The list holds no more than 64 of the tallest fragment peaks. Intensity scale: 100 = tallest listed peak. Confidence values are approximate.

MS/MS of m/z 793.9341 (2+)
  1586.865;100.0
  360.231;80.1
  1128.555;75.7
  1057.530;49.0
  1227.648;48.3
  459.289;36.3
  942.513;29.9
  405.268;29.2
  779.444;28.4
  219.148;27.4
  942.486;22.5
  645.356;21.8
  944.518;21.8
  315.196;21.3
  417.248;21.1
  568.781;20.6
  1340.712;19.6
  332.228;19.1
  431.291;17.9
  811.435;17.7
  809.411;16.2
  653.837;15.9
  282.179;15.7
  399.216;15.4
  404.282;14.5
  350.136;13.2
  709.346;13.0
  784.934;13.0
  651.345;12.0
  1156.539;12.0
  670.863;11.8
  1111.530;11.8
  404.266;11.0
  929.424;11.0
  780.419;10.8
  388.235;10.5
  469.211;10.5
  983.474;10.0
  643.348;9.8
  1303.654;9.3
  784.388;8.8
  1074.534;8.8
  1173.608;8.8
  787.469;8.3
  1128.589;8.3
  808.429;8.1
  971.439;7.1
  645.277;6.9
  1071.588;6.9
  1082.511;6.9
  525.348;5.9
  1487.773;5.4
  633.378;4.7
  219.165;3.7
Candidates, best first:
#1 VFIVADYFIDTRK 0.99
Modifications: none | Elemental formula: C76H115N17O20 | Calculated mass: 1585.8504 Da | Mass error: +2.0 ppm | Bonds covered: 8 of 12 | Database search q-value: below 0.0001 | Taxon: Flavobacterium johnsoniae | Precursor neutral mass: 1585.854 Da | Order not fixed by the main ion series: F8-D10, T11-K13
Matched peaks:
219.148,a2
332.228,a3
350.136,internal ADY
360.231,b3
404.266,y3
459.289,b4
645.356,b6
670.863,y11^2+
779.444,y6
784.934,prec-18^2+
808.429,b7
942.513,y7
1057.530,y8
1111.530,y9-17
1128.555,y9
1227.648,y10
1340.712,y11
1487.773,y12
1586.865,prec

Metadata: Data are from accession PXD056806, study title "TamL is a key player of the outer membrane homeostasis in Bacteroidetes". This one is from Flavobacterium johnsoniae. Sample details: medium: CYE medium. The proteins underwent trypsin digestion. Measured on timsTOF Pro.